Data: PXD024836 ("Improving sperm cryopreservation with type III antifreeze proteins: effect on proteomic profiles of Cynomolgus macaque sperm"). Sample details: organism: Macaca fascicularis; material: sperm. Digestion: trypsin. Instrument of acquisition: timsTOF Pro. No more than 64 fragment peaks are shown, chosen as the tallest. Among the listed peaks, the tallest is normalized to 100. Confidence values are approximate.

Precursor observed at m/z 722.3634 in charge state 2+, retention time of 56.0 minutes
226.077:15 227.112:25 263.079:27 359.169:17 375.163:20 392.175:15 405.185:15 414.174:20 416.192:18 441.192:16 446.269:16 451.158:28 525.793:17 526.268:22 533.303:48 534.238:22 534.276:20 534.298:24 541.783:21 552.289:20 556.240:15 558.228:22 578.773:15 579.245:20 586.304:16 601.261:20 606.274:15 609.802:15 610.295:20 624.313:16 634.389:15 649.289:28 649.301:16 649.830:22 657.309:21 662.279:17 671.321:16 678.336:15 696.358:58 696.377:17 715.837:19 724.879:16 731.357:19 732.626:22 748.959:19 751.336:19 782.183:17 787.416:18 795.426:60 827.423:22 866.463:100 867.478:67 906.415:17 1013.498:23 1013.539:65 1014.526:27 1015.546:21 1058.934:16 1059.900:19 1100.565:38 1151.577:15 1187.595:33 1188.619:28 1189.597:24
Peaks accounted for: y3 at 446.269 | y4 at 533.303 | y5 at 696.377 | y6 at 795.426 | y7 at 866.463 | y8 at 1013.539 | y9 at 1100.565 | y10 at 1187.595 | b8 at 649.289 | y9-H2O 2+ at 541.783 | y12-NH3 2+ at 649.830 | y13-NH3 2+ at 678.336
Best match: AGGASSFAVYSLWK, high, 99%
Chemical formula: C68H98N16O19
Calculated monoisotopic mass: 1442.7194 Da
Precursor mass error: -5.0 ppm
Intensity explained: 30%
Bonds covered: 8 of 13
Observed mass: 1442.712 Da